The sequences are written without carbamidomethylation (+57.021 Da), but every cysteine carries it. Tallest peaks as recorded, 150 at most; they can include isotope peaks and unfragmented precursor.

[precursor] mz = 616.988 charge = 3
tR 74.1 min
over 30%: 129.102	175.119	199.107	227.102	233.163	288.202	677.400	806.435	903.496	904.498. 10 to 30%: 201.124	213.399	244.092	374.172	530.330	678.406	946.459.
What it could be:
1) FIKDQDAGAPEFLELR, 0.80
2) FIADQDKGAPEFLELR, 0.10
More than one peptide fits the precursor and some of the fragments.
Precursor neutral mass: 1847.942 Da
Interpreted peaks under the best match:
- y(7), 903.50
- internal-PE, 227.10
- y(5), 677.40
- internal-PE-CO, 199.11
- y(6), 806.44
- y(2), 288.20
- y(1), 175.12
- a(2), 233.16
- y(7) isotope, 904.50
- y(4), 530.33
- internal-DQ, 244.09
- y(5) isotope, 678.41
- b(9), 946.46
- internal-PEF, 374.17

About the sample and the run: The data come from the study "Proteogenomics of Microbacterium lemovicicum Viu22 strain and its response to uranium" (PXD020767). Sample organism: Microbacterium sp. LEw-1055. Experimental condition: strain: Viu22. The digest was prepared with trypsin. Instrument for these spectra: Q Exactive HF.